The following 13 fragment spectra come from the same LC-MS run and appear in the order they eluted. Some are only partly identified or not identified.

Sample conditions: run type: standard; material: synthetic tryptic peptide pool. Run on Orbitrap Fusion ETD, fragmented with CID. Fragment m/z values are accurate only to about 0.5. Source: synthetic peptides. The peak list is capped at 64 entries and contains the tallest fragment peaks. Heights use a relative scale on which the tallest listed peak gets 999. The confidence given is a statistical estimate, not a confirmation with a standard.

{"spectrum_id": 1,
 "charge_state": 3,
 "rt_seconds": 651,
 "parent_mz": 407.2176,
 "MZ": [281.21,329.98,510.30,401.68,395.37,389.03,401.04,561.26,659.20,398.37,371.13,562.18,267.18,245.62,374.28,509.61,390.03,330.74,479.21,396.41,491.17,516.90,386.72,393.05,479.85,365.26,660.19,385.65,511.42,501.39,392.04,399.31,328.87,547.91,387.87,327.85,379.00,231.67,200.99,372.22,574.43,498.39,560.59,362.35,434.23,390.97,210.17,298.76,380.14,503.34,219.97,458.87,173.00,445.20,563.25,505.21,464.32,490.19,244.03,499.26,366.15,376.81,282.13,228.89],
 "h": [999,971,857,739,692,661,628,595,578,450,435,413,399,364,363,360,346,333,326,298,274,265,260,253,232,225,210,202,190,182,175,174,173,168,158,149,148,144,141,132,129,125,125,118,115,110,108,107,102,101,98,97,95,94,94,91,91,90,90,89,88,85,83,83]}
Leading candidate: (+26)-VHRAAPAC(cam)SPK (confidence 0.50)
Assigned peaks: 244.03 (y2+), 491.17 (y4+), 659.20 (y6+), 401.04 (y8++), 479.21 (y9++), 547.91 (y10++), 210.17 (b3++), 490.19 (b4+), 245.62 (b4++), 561.26 (b5+), 281.21 (b5++), 365.26 (b7++), 445.20 (b8++), 329.98 (y6++ or b6++), 660.19 (y6+ isotope)

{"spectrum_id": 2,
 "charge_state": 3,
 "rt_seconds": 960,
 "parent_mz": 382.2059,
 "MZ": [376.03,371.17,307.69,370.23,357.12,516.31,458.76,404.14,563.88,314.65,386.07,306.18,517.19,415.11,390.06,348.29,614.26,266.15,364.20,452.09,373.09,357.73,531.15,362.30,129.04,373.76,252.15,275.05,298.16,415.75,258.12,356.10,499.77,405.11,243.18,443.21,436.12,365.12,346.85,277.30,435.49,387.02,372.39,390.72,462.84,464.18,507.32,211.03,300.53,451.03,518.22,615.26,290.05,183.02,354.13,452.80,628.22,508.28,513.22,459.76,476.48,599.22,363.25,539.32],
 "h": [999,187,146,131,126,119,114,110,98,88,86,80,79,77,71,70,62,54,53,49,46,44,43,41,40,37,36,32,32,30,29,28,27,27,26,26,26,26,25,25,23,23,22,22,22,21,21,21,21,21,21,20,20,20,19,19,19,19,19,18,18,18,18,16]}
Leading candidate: KC(cam)LEPLEQK (confidence 0.99)
Mass error: +0.1 ppm; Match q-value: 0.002; Peptide ends: one end was not made by the enzyme; Order not fixed by the main ion series: K1-E4, Q8-K9
Assigned peaks: 275.05 (y2+), 404.14 (y3+), 614.26 (y5+), 307.69 (y5++), 531.15 (b4+), 314.65 (b5++), 371.17 (b6++), 386.07 (y3-H2O+), 376.03 (precursor-H2O+++), 387.02 (y3-H2O+ isotope), 405.11 (y3+ isotope), 615.26 (y5+ isotope)

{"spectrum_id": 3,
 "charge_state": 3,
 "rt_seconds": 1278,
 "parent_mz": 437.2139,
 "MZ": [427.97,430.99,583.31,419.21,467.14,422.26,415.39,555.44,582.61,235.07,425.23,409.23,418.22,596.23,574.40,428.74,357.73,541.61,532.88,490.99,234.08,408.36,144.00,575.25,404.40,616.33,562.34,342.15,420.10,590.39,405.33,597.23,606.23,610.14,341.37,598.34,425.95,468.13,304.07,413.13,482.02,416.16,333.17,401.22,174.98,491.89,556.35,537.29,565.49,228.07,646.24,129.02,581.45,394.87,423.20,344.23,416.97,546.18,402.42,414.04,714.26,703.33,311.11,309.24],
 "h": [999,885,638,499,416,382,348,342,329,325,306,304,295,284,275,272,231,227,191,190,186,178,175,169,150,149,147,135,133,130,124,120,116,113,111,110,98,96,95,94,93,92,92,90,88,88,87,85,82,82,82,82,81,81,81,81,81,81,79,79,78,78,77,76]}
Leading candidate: KIVDEEEYER (confidence 0.98)
Mass error: +0.1 ppm; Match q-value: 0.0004; Peptide ends: one end was not made by the enzyme; Order not fixed by the main ion series: K1-V3
Assigned peaks: 174.98 (y1+), 304.07 (y2+), 467.14 (y3+), 596.23 (y4+), 427.97 (y6++), 341.37 (b3+), 714.26 (b6+), 357.73 (b6++), 422.26 (b7++), 468.13 (y3+ isotope), 597.23 (y4+ isotope)

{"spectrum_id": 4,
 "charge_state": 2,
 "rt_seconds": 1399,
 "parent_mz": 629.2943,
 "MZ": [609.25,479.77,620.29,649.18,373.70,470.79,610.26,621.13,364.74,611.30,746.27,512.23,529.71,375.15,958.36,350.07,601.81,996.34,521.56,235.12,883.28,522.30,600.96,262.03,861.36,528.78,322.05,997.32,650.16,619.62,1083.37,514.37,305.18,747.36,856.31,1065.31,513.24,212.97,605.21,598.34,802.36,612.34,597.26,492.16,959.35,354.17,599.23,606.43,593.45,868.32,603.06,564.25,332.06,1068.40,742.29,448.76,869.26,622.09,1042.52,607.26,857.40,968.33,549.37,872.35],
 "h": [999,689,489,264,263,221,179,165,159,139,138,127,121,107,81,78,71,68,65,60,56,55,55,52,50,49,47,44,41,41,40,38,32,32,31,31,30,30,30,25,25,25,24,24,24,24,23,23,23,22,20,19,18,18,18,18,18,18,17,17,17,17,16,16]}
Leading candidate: C(pyrocam)GVPDHPHLSR (confidence 0.70)
Assigned peaks: 262.03 (y2+), 375.15 (y3+), 512.23 (y4+), 609.25 (y5+), 305.18 (y5++), 861.36 (y7+), 958.36 (y8+), 479.77 (y8++), 529.71 (y9++), 649.18 (b6+), 883.28 (b8+), 996.34 (b9+), 1083.37 (b10+), 470.79 (y8-H2O++), 1065.31 (b10-H2O+), 364.74 (y6-H2O++ or b7-H2O++), 373.70 (y6++ or b7++), 746.27 (y6+ or b7+), 620.29 (precursor-H2O++), 513.24 (y4+ isotope), 610.26 (y5+ isotope), 650.16 (b6+ isotope), 959.35 (y8+ isotope), 997.32 (b9+ isotope)

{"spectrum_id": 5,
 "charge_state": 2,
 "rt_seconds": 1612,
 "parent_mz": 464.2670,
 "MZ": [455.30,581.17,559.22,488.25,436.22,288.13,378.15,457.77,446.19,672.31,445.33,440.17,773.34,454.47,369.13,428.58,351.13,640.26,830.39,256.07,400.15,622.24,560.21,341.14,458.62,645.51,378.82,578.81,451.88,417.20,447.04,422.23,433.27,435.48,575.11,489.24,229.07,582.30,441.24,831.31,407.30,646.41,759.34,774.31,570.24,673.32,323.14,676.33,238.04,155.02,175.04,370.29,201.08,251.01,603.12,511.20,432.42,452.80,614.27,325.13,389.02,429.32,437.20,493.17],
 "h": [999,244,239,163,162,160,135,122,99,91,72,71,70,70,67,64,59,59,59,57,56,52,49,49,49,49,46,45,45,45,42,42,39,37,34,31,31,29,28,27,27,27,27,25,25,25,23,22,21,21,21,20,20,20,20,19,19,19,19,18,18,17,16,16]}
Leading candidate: PGTLAAEIR (confidence 0.99)
Mass error: +1.0 ppm; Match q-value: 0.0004; Peptide ends: one end was not made by the enzyme; Order not fixed by the main ion series: none
Assigned peaks: 175.04 (y1+), 288.13 (y2+), 417.20 (y3+), 488.25 (y4+), 559.22 (y5+), 672.31 (y6+), 773.34 (y7+), 830.39 (y8+), 155.02 (b2+), 256.07 (b3+), 369.13 (b4+), 440.17 (b5+), 511.20 (b6+), 640.26 (b7+), 400.15 (y3-NH3+), 378.15 (y7-H2O++), 238.04 (b3-H2O+), 351.13 (b4-H2O+), 422.23 (b5-H2O+), 493.17 (b6-H2O+), 622.24 (b7-H2O+), 341.14 (a4+), 455.30 (precursor-H2O++), 370.29 (b4+ isotope), 441.24 (b5+ isotope), 489.24 (y4+ isotope), 560.21 (y5+ isotope), 673.32 (y6+ isotope), 774.31 (y7+ isotope), 831.31 (y8+ isotope)

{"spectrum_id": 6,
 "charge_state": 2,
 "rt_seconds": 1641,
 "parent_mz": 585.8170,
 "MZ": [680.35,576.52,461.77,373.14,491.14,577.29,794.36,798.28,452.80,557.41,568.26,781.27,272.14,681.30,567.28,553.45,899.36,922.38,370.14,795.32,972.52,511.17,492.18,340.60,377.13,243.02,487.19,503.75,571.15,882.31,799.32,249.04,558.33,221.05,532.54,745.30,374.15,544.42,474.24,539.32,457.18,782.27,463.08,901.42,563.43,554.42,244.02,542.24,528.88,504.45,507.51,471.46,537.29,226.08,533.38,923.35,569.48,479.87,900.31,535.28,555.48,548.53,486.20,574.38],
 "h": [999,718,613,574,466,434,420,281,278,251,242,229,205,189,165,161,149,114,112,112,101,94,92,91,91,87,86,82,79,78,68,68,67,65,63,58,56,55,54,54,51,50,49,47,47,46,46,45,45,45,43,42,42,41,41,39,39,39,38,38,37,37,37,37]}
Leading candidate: TFQNPPITPR (confidence 0.99)
Mass error: +0.1 ppm; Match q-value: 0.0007; Peptide ends: one end was not made by the enzyme; Order not fixed by the main ion series: P9-R10
Assigned peaks: 272.14 (y2+), 373.14 (y3+), 486.20 (y4+), 680.35 (y6+), 340.60 (y6++), 794.36 (y7+), 922.38 (y8+), 461.77 (y8++), 535.28 (y9++), 249.04 (b2+), 377.13 (b3+), 491.14 (b4+), 798.28 (b7+), 899.36 (b8+), 452.80 (y8-H2O++), 474.24 (b4-NH3+), 571.15 (b5-NH3+), 781.27 (b7-NH3+), 882.31 (b8-NH3+), 221.05 (a2+), 463.08 (a4+), 576.52 (precursor-H2O++), 374.15 (y3+ isotope), 492.18 (b4+ isotope), 681.30 (y6+ isotope), 782.27 (b7-NH3+ isotope), 795.32 (y7+ isotope), 799.32 (b7+ isotope), 900.31 (b8+ isotope), 923.35 (y8+ isotope)

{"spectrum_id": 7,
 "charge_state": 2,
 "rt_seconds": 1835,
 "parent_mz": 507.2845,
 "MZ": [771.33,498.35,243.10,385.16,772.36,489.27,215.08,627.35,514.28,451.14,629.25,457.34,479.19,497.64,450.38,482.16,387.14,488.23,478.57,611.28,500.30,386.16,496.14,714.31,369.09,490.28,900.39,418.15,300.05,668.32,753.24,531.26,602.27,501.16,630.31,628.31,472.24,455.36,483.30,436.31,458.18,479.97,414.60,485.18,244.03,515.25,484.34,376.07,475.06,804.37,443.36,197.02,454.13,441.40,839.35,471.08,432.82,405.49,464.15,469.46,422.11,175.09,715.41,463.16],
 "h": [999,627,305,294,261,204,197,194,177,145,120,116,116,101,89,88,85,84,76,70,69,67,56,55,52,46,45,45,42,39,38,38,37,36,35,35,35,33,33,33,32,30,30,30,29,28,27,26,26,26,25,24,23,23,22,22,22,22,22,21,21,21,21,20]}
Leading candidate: LEGSLEPLR (confidence 0.99)
Mass error: -0.9 ppm; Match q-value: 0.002; Peptide ends: one end was not made by the enzyme; Order not fixed by the main ion series: P7-L8
Assigned peaks: 175.09 (y1+), 385.16 (y3+), 514.28 (y4+), 627.35 (y5+), 714.31 (y6+), 771.33 (y7+), 900.39 (y8+), 243.10 (b2+), 300.05 (b3+), 387.14 (b4+), 500.30 (b5+), 629.25 (b6+), 839.35 (b8+), 369.09 (b4-H2O+), 482.16 (b5-H2O+), 611.28 (b6-H2O+), 215.08 (a2+), 472.24 (a5+), 498.35 (precursor-H2O++), 483.30 (b5-H2O+ isotope), 515.25 (y4+ isotope), 628.31 (y5+ isotope), 630.31 (b6+ isotope), 715.41 (y6+ isotope), 772.36 (y7+ isotope)

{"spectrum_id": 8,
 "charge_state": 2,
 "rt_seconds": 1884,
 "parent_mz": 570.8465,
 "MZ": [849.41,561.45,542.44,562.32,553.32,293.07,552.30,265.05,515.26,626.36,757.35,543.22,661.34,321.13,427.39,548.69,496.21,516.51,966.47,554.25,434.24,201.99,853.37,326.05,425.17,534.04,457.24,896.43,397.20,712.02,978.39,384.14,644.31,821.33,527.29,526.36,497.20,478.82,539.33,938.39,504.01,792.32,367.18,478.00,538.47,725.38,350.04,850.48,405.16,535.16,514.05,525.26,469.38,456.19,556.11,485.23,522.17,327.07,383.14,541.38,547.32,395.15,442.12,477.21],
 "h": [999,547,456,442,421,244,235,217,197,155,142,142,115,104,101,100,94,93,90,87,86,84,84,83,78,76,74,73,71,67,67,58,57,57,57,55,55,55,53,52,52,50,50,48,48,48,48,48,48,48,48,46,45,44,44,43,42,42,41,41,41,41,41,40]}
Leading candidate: VQRLEVQLR (confidence 0.99)
Mass error: +0.8 ppm; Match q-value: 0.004; Peptide ends: one end was not made by the enzyme; Order not fixed by the main ion series: V1-Q2
Assigned peaks: 515.26 (y4+), 644.31 (y5+), 757.35 (y6+), 457.24 (y7++), 384.14 (b3+), 626.36 (b5+), 725.38 (b6+), 853.37 (b7+), 427.39 (b7++), 966.47 (b8+), 896.43 (y7-NH3+), 367.18 (b3-NH3+), 561.45 (precursor-H2O++)

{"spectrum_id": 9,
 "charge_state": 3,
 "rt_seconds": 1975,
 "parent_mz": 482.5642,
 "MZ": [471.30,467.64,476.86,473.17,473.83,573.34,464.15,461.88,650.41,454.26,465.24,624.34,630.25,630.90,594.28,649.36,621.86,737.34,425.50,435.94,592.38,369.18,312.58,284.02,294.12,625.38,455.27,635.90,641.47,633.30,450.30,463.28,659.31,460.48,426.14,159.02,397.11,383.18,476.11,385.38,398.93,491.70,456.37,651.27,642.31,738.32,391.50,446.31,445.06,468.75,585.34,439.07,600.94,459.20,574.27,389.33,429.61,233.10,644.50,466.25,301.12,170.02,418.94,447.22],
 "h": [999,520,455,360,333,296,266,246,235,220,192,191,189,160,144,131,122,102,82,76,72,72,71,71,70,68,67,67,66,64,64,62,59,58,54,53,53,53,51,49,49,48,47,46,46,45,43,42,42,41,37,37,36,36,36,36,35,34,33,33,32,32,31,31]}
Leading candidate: none found

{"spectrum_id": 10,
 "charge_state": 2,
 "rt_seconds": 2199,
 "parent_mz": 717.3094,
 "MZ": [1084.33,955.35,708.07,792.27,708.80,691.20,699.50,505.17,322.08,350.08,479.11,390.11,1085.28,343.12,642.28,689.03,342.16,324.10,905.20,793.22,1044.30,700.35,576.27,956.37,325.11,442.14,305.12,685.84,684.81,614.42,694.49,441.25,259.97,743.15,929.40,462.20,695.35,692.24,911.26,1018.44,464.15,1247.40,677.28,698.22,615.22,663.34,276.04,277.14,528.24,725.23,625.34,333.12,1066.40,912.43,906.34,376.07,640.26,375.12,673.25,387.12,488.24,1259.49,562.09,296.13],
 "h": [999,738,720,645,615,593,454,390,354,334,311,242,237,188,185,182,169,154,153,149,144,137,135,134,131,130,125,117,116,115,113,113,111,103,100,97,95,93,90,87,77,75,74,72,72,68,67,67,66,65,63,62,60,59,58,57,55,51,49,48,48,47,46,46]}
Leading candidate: WYEYTWDSQR (confidence 0.99)
Mass error: -0.4 ppm; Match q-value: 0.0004; Peptide ends: one end was not made by the enzyme; Order not fixed by the main ion series: S8-Q9
Assigned peaks: 390.11 (y3+), 505.17 (y4+), 691.20 (y5+), 792.27 (y6+), 955.35 (y7+), 1084.33 (y8+), 1247.40 (y9+), 350.08 (b2+), 479.11 (b3+), 642.28 (b4+), 743.15 (b5+), 929.40 (b6+), 1044.30 (b7+), 1259.49 (b9+), 488.24 (y4-NH3+), 673.25 (y5-H2O+), 1066.40 (y8-H2O+), 725.23 (b5-H2O+), 911.26 (b6-H2O+), 322.08 (a2+), 708.07 (precursor-H2O++), 692.24 (y5+ isotope), 793.22 (y6+ isotope), 912.43 (b6-H2O+ isotope), 956.37 (y7+ isotope), 1085.28 (y8+ isotope)

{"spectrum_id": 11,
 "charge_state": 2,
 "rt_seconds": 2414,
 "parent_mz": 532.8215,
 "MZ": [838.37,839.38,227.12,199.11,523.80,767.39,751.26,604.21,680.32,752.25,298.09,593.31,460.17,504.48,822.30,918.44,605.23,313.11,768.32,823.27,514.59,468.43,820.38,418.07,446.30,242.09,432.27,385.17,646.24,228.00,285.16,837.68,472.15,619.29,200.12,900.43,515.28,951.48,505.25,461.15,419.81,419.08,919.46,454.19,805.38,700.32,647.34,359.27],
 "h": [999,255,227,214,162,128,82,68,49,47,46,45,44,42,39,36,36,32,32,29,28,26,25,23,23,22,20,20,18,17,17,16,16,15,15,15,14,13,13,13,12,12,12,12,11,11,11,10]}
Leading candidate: LIASSFSLVK (confidence 0.99)
Mass error: +0.7 ppm; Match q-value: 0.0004; Peptide ends: one end was not made by the enzyme; Order not fixed by the main ion series: S7-V9
Assigned peaks: 446.30 (y4+), 593.31 (y5+), 680.32 (y6+), 767.39 (y7+), 838.37 (y8+), 227.12 (b2+), 298.09 (b3+), 619.29 (b6+), 918.44 (b9+), 820.38 (y8-H2O+), 199.11 (a2+), 523.80 (precursor-H2O++), 768.32 (y7+ isotope), 839.38 (y8+ isotope), 919.46 (b9+ isotope)

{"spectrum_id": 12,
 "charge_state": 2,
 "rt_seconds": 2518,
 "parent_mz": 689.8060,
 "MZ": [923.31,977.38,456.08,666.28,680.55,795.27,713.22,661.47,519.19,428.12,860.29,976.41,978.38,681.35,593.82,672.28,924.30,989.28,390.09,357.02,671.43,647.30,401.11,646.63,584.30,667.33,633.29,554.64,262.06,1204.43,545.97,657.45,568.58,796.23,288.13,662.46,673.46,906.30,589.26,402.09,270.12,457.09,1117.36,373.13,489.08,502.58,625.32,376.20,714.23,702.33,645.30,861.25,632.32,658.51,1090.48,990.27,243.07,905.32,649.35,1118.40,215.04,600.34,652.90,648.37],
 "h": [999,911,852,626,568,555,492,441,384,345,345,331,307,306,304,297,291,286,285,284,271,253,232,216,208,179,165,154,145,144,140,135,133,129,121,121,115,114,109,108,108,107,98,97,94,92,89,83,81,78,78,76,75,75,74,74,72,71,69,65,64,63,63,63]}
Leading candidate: C(pyrocam)VNVQEFEQSR (confidence 0.75)
Assigned peaks: 262.06 (y2+), 390.09 (y3+), 519.19 (y4+), 666.28 (y5+), 795.27 (y6+), 923.31 (y7+), 243.07 (b2+), 357.02 (b3+), 456.08 (b4+), 584.30 (b5+), 713.22 (b6+), 860.29 (b7+), 989.28 (b8+), 1117.36 (b9+), 1204.43 (b10+), 373.13 (y3-NH3+), 649.35 (y5-NH3+), 905.32 (y7-H2O+), 906.30 (y7-NH3+), 215.04 (a2+), 428.12 (a4+), 680.55 (precursor-H2O++), 457.09 (b4+ isotope), 667.33 (y5+ isotope), 714.23 (b6+ isotope), 796.23 (y6+ isotope), 861.25 (b7+ isotope), 924.30 (y7+ isotope), 990.27 (b8+ isotope)

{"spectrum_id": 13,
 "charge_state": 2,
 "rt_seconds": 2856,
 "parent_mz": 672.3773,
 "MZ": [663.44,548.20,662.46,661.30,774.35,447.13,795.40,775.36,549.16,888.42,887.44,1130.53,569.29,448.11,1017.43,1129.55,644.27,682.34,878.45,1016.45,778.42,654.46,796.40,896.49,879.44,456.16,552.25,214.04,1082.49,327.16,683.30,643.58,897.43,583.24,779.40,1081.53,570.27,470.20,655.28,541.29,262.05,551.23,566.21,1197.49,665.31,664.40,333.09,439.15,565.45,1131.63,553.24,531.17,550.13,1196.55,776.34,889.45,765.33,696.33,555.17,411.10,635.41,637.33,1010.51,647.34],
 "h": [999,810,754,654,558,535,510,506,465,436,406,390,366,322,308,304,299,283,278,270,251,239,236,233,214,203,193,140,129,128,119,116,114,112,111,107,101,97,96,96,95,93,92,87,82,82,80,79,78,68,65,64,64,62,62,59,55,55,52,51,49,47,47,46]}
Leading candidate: VNLELLLTNADK selected as M+1 (confidence 0.55); or VNLELLLTN(deam)ADK (confidence 0.30)
A deamidated peptide is hard to tell from a heavier isotope of the unmodified one.
Assigned peaks under the best match: 262.05 (y2+), 333.09 (y3+), 447.13 (y4+), 548.20 (y5+), 661.30 (y6+), 774.35 (y7+), 887.44 (y8+), 1016.45 (y9+), 1129.55 (y10+), 565.45 (y10++), 214.04 (b2+), 327.16 (b3+), 456.16 (b4+), 569.29 (b5+), 682.34 (b6+), 795.40 (b7+), 896.49 (b8+), 1010.51 (b9+), 1081.53 (b10+), 1196.55 (b11+), 531.17 (y5-NH3+), 644.27 (y6-NH3+), 439.15 (b4-NH3+), 551.23 (b5-H2O+), 552.25 (b5-NH3+), 665.31 (b6-NH3+), 778.42 (b7-NH3+), 878.45 (b8-H2O+), 541.29 (a5+), 662.46 (precursor-H2O++), 553.24 (b5-NH3+ isotope), 570.27 (b5+ isotope), 683.30 (b6+ isotope), 779.40 (b7-NH3+ isotope), 796.40 (b7+ isotope), 897.43 (b8+ isotope)